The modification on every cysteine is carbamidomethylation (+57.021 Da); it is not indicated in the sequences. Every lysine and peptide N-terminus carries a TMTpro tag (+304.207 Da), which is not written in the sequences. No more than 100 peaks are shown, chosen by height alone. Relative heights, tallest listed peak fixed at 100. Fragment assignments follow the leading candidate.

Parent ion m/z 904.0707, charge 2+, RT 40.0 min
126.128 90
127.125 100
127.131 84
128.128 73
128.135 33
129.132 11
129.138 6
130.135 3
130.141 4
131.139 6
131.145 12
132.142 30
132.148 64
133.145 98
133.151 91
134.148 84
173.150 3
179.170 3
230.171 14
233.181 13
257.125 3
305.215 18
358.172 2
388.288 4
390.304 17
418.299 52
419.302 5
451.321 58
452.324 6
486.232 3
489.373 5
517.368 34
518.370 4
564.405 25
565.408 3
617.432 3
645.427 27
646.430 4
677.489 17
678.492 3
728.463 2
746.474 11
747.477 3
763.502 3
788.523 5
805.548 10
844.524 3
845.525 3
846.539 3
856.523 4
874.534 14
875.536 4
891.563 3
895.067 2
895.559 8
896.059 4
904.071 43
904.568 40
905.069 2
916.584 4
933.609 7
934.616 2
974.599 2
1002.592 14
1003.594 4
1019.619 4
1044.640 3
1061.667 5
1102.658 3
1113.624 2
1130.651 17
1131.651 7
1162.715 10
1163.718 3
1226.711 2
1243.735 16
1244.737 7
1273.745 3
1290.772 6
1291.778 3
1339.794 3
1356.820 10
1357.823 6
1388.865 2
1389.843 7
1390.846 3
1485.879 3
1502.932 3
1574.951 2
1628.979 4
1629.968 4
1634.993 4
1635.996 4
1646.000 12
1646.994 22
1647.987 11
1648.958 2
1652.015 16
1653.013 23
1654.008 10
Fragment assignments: {"451.321": "y1", "564.405": "y2", "677.489": "y3", "805.548": "y4", "933.609": "y5", "1061.667": "y6", "1162.715": "y7", "1290.772": "y8", "1389.843": "y9", "418.299": "b1", "517.368": "b2", "645.427": "b3", "746.474": "b4", "874.534": "b5", "1002.592": "b6", "1130.651": "b7", "1243.735": "b8", "1356.820": "b9", "788.523": "y4-17", "916.584": "y5-17", "1044.640": "y6-17", "1273.745": "y8-17", "728.463": "b4-18", "856.523": "b5-18", "1113.624": "b7-17", "1226.711": "b8-17", "1339.794": "b9-17", "390.304": "a1", "489.373": "a2", "617.432": "a3", "846.539": "a5", "974.599": "a6", "1102.658": "a7", "895.067": "precursor-18(2+)", "895.559": "precursor-17(2+)", "904.071": "precursor(2+)", "257.125": "int(QQ)", "358.172": "int(QTQ)", "486.232": "int(QTQQ)", "305.215": "intact tag", "126.128": "tag reporter", "127.125": "tag reporter", "127.131": "tag reporter", "128.128": "tag reporter", "128.135": "tag reporter", "129.132": "tag reporter", "129.138": "tag reporter", "130.135": "tag reporter", "130.141": "tag reporter", "131.139": "tag reporter", "131.145": "tag reporter", "132.142": "tag reporter", "132.148": "tag reporter", "133.145": "tag reporter", "133.151": "tag reporter", "134.148": "tag reporter", "419.302": "b1 iso1", "452.324": "y1 iso1", "518.370": "b2 iso1", "565.408": "y2 iso1", "646.430": "b3 iso1", "678.492": "y3 iso1", "747.477": "b4 iso1", "875.536": "b5 iso1", "896.059": "precursor-17(2+) iso1", "904.568": "precursor(2+) iso1", "905.069": "precursor(2+) iso2", "934.616": "y5 iso1", "1003.594": "b6 iso1", "1131.651": "b7 iso1", "1163.718": "y7 iso1", "1244.737": "b8 iso1", "1291.778": "y8 iso1", "1357.823": "b9 iso1", "1390.846": "y9 iso1"}
Matches:
  LVQTQQQLIK (prob. 99%)
Cleavages seen: 9 of 9
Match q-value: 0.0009
Source protein: Sorting nexin-2 (SNX2, O60749)
Observed mass: 1806.127 Da
Order not shown by the fragments: none

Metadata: Organism: Homo sapiens. Recorded for this sample: material: cells; health: childhood B cell precursor acute lymphoblastic leukemia; extract: soluble protein after heat treatment; fraction: 56. The digesting enzyme was trypsin. Tandem mass spectra were obtained on Q Exactive HF by means of HCD fragmentation.